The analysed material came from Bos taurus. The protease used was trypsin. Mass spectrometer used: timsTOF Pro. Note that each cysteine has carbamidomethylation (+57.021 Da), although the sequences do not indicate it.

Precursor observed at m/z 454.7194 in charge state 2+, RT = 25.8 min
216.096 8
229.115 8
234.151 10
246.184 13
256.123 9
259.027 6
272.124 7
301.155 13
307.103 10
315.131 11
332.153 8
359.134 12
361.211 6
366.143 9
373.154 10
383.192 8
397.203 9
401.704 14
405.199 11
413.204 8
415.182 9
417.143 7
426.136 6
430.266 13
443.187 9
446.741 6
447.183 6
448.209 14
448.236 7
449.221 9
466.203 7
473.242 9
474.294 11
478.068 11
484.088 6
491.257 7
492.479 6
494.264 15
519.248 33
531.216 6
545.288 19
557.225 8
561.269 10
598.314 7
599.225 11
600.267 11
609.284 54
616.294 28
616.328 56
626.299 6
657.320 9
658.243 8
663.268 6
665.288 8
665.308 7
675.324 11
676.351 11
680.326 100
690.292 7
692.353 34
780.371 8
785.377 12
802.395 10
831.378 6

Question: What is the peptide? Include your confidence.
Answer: {"DLADLM(+15.99)SK": 0.95}

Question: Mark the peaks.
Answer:
b2: 229.115
y6-NH3²⁺: 332.153
y7²⁺: 397.203
b4: 415.182
y4-CH4SO: 430.266
y4: 494.264
y5-CH4SO: 545.288
y5: 609.284
y6-CH4SO: 616.328
y6: 680.326

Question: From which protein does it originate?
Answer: NLR family pyrin domain containing 14 (NLRP14, A0A3Q1LRH3), residues 58 to 65.

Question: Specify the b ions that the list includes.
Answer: b2 and b4.

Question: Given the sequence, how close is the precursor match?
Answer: Theoretical m/z = 454.7233, thus error = -8.6 ppm.

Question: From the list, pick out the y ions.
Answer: y4, y5, y6 and y7.